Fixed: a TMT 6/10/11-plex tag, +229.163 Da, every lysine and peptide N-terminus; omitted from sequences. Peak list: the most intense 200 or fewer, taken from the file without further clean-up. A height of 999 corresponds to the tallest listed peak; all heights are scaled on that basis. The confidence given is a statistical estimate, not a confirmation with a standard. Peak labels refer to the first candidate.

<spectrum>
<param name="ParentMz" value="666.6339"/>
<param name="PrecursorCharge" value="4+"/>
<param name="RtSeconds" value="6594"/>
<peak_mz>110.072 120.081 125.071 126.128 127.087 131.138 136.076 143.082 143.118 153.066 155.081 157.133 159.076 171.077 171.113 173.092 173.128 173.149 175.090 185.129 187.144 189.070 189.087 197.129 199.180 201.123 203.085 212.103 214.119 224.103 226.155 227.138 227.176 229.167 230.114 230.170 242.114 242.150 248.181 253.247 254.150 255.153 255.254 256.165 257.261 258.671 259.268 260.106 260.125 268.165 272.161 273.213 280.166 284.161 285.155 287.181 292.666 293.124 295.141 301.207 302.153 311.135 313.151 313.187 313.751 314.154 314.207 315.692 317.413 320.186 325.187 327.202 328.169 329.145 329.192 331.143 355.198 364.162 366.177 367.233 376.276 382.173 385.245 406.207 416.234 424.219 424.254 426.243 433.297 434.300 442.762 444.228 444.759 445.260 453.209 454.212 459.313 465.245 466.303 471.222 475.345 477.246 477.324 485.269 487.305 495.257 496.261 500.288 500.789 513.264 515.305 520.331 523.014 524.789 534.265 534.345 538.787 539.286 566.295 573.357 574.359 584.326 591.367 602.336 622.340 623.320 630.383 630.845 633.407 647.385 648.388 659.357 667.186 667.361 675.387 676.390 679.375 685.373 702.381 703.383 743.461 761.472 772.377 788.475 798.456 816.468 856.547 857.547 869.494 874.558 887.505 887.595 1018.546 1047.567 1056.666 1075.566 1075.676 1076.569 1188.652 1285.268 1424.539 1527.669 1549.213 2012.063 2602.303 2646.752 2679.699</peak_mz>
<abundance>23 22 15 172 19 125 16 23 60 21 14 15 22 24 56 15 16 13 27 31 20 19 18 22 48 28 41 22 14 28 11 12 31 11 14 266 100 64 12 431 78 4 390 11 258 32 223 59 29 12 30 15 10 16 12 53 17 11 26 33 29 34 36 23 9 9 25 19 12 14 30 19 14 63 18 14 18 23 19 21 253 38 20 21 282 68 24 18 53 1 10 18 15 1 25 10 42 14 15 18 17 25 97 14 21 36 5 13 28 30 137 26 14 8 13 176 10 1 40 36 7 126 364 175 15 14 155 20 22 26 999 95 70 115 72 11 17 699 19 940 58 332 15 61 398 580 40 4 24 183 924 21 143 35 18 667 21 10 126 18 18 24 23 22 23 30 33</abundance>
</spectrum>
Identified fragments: 376.276 -> y1 | 477.324 -> y2 | 534.345 -> y3 | 591.367 -> y4 | 648.388 -> y5 | 761.472 -> y6 | 874.558 -> y7 | 573.357 -> y10(2+) | 301.207 -> b1 | 416.234 -> b2 | 515.305 -> b3 | 602.336 -> b4 | 703.383 -> b5 | 816.468 -> b6 | 887.505 -> b7 | 1018.546 -> b8 | 1075.566 -> b9 | 1188.652 -> b10 | 459.313 -> y2-H2O | 258.671 -> y3-H2O(2+) | 287.181 -> y4-H2O(2+) | 630.383 -> y5-H2O | 315.692 -> y5-H2O(2+) | 743.461 -> y6-H2O | 856.547 -> y7-H2O | 1056.666 -> y9-H2O | 584.326 -> b4-H2O | 685.373 -> b5-H2O | 798.456 -> b6-H2O | 869.494 -> b7-H2O | 273.213 -> a1 | 487.305 -> a3 | 675.387 -> a5 | 788.475 -> a6 | 1047.567 -> a9 | 143.082 -> internal AA | 143.118 -> internal GI-CO | 155.081 -> internal TA-H2O | 157.133 -> internal IA-CO | 159.076 -> internal AS | 171.077 -> internal ST-H2O | 171.113 -> internal GI | 173.092 -> internal TA | 173.128 -> internal SI-CO | 175.090 -> internal AM-CO | 185.129 -> internal IA | 189.070 -> internal MG | 189.087 -> internal ST | 199.180 -> internal II-CO | 201.123 -> internal SI | 203.085 -> internal AM | 212.103 -> internal AAS-H2O | 227.176 -> internal II | 230.114 -> internal AAS | 242.114 -> internal AST-H2O | 242.150 -> internal GIA | 254.150 -> internal ASI-H2O | 256.165 -> internal IAA | 260.106 -> internal AMG | 260.125 -> internal AST | 272.161 -> internal ASI | 285.155 -> internal LGGG | 302.153 -> internal MGI | 313.187 -> internal GIAA | 314.207 -> internal SII | 385.245 -> internal ASII | 230.170 -> intact tag | 126.128 -> reporter ion | 131.138 -> reporter ion | 255.153 -> internal ASI-H2O iso1 | 676.390 -> a5 iso1 | 857.547 -> y7-H2O iso1 | 1076.569 -> b9 iso1
Sequence: ADVSTIAMGIAASTASIILGGGTK
Posterior probability: 0.99
Alternatives: none
Mods: only the fixed ones; Elemental formula: C110[13C]8H205N27[15N]2O37S; Calculated monoisotopic mass: 2662.4981 Da; Precursor mass error: +3.1 ppm; Matched intensity: 75%; Backbone bonds with an ion: 18 of 23; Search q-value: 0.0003; Protein: ATP-dependent Clp protease proteolytic subunit (KIW84_024125, A0A9D4YKP0); Order taken from the database: A11-T14, A15-I17

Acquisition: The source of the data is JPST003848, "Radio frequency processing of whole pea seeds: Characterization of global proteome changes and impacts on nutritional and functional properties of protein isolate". The sample material stems from Lathyrus oleraceus subsp. oleraceus. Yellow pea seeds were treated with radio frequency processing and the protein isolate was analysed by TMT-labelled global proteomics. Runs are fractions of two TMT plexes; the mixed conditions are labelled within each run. Sample details: material: seed protein isolate. Peptides were produced with trypsin as the protease. The instrument in this experiment was Q Exactive.